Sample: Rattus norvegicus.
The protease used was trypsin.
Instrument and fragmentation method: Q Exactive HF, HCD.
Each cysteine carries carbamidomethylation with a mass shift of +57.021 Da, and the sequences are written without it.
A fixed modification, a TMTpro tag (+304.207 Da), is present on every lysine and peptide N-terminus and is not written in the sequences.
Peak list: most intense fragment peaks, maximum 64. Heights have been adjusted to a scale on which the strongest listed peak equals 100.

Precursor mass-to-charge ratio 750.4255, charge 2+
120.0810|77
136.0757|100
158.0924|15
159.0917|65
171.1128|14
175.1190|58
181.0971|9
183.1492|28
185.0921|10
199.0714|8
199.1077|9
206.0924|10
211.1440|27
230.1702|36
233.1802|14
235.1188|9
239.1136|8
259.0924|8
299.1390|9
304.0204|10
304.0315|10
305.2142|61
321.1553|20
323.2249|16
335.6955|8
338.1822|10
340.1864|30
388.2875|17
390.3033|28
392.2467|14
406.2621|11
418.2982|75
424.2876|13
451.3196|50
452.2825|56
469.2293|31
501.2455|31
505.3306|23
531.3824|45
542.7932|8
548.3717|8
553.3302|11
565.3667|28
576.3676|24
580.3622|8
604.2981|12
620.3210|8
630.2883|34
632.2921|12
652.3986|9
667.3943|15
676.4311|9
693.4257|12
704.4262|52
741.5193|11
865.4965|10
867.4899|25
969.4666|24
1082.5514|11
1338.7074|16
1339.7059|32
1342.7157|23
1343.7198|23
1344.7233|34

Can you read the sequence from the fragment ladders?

The neutral mass of the precursor (m/z 750.4255, 2+) is 1498.836 Da.

y series read C-terminus first; origin at water plus a proton (19.018):
y1 175.1190: +156.1012 = R
y2 338.1822: +163.0632 = Y
y3 501.2455: +163.0633 = Y
y4 630.2883: +129.0428 = E
y ion 969.4666: +339.1783 = an unresolved gap
y ion 1082.5514: +113.0848 = L/I
MH+ exceeds the last y ion by 417.29, corresponding to L/I with the terminal +304.21

b series, read from the N-terminus, starting from a proton (1.007):
b1 418.2982: +417.2909 = L/I with the terminal +304.21
b2 531.3824: +113.0842 = L/I
b4 741.5193: +210.1369 = maybe L/I + P; order not shown

Given the precursor mass, the b ion at 741.5193 and the y ion at 630.2883 break bonds that are 129.04 apart: E

Together the steps give LL[210.1369 Da]EEYYR, with each open stretch written as its mass. I and L are not distinguished.

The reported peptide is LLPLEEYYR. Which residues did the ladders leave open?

210.1369 Da is PL, whose residues add up to 210.137.
Calculated mass 1498.836 Da; observed 1498.836 Da.

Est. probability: 0.99
Fragment matches:
immonium Y 136.0757
y1-NH3+ 158.0924
y1+ 175.1190
tag ion 305.2142
y2-NH3+ 321.1553
y2+ 338.1822
int. PLE 340.1864
a1+ 390.3033
b1+ 418.2982
int. PLEE 469.2293
y3+ 501.2455
b2+ 531.3824
y4+ 630.2883
int. PLEEY 632.2921
b4+ 741.5193
y7+ 969.4666
y8+ 1082.5514